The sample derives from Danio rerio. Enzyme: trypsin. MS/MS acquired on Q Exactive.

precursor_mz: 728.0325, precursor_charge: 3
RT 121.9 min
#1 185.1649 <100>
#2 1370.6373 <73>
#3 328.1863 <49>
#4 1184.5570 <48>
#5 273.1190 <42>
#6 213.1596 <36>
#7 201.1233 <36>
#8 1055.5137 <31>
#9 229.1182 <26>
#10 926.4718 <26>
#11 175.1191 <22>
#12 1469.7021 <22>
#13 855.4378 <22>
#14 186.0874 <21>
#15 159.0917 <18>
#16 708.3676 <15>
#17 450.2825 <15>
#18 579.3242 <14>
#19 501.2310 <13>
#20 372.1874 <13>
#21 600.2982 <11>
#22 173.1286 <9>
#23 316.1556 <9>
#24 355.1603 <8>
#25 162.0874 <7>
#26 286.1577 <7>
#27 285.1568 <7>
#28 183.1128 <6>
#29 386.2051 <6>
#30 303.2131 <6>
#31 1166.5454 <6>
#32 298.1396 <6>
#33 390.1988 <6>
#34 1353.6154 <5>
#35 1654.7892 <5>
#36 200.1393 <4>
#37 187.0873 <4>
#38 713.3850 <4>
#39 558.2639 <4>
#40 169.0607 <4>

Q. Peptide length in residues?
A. The peptide has 18 residues.

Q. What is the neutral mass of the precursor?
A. Neutral mass = 3 × (m/z − 1.00728) = 2181.076 Da.

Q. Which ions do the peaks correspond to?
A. 159.09 -> imm W; 173.13 -> int LS-CO; 175.12 -> y1; 183.11 -> int LS-H2O; 185.16 -> a2; 186.09 -> int GQ; 201.12 -> int LS; 213.16 -> b2; 229.12 -> int LD; 273.12 -> int SGQ; 285.16 -> int GQV; 303.21 -> y2; 328.19 -> b3; 372.19 -> int SGQV; 386.21 -> int LSGQ; 450.28 -> y3; 579.32 -> y4; 708.37 -> y5; 713.39 -> b7; 855.44 -> y6; 926.47 -> y7; 1055.51 -> y8; 1166.55 -> y9-H2O; 1184.56 -> y9; 1353.62 -> y10-NH3; 1370.64 -> y10; 1469.70 -> y11; 1654.79 -> y13

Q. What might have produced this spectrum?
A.
1. VLDLSGQVWEEAFEEFKR (prob. 0.99)

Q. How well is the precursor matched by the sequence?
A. With a calculated m/z of 728.0320, the error comes to +0.7 ppm.

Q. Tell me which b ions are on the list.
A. b2, b3 and b7.